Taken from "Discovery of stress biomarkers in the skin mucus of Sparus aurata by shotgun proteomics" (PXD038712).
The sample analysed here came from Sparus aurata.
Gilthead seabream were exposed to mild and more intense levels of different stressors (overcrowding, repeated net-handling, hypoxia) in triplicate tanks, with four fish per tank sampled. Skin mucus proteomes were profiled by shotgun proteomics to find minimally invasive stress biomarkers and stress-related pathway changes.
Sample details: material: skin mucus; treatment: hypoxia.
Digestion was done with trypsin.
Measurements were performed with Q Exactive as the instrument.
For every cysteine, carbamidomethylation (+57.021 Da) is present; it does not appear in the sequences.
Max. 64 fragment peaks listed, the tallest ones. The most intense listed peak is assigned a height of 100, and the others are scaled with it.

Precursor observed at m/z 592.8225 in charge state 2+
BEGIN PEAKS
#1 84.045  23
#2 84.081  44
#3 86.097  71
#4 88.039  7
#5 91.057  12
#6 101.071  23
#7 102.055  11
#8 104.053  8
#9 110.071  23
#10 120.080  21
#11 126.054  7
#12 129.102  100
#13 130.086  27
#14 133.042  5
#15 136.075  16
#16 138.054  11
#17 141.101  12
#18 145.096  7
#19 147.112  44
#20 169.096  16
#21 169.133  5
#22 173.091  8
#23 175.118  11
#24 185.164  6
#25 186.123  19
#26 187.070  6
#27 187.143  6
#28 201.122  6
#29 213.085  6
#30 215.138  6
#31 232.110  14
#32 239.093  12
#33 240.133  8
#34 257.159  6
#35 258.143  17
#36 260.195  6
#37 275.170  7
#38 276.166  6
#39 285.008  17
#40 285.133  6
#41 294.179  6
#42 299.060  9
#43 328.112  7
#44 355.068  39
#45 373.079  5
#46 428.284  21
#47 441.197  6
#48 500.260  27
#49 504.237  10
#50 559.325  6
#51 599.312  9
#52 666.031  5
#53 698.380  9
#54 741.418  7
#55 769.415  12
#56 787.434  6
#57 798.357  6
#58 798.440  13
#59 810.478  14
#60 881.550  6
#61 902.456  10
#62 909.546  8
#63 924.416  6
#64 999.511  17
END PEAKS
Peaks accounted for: 147.112 [y1] | 260.195 [y2] | 428.284 [y4] | 559.325 [y5] | 787.434 [y7] | 902.456 [y8] | 999.511 [y9] | 500.260 [y9²⁺] | 186.123 [b2] | 129.102 [y1-H2O] | 130.086 [y1-NH3] | 169.096 [b2-NH3] | 328.112 [int(PDD)] | 441.197 [int(PDDI)] | 84.081 [immonium K-NH3] | 86.097 [immonium L/I] | 88.039 [immonium D] | 104.053 [immonium M]
Candidate: GKPDDIMPAIK 99%
Mods: none
Calculated mass: 1183.6271 Da
Error: +2.8 ppm
Explained intensity: 48%
Bonds covered: 7 of 10
Source protein: Ubiquitin family domain containing 1 (UBFD1, A0A671UFG1)
Location: 173-183
Taxon: Sparus aurata
Neutral mass: 1183.630 Da
Residues the ladder does not order: G1-K2, D5-I6, P8-A9